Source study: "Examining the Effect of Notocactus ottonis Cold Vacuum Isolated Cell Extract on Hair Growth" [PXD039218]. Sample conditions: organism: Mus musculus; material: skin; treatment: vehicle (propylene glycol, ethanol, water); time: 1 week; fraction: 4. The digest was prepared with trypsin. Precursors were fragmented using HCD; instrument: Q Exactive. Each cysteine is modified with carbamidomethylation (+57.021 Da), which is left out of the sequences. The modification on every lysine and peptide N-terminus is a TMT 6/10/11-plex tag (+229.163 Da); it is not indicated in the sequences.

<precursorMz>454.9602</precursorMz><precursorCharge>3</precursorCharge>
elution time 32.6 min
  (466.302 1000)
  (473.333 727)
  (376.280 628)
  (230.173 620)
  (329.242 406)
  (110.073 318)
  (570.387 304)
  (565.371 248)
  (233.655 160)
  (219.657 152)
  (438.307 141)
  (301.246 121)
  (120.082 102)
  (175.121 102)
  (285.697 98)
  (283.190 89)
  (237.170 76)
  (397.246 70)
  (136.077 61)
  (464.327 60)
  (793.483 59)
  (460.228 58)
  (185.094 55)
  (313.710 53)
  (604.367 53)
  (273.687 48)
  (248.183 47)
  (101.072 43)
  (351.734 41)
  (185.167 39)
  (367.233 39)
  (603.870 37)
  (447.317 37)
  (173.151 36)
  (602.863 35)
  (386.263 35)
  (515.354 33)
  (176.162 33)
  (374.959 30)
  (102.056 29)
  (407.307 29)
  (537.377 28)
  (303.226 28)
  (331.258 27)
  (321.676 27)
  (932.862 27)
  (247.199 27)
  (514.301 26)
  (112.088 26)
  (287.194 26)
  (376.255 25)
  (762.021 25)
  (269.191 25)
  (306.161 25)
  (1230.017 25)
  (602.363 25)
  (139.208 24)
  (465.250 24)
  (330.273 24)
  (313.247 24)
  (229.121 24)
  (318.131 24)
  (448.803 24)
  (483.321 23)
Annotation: immonium H at 110.073; int ID at 229.121; tag ion at 230.173; b2^2 at 233.655; y2^2 at 237.170; b3^2 at 283.190; y3^2 at 285.697; a1 at 301.246; b1 at 329.242; y1 at 376.280; b5^2 at 397.246; a2 at 438.307; int HVID at 465.250; b2 at 466.302; y2 at 473.333; a3 at 537.377; b3 at 565.371; y3 at 570.387; b5 at 793.483
Peptide matches:
1. VHVIDPPK - 99%
Calculated monoisotopic mass: 1361.8437 Da
Intensity explained: 74%
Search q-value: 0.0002
From protein: Myosin-binding protein C, slow-type (Mybpc1, A0A571BEN1)
Location: 503-510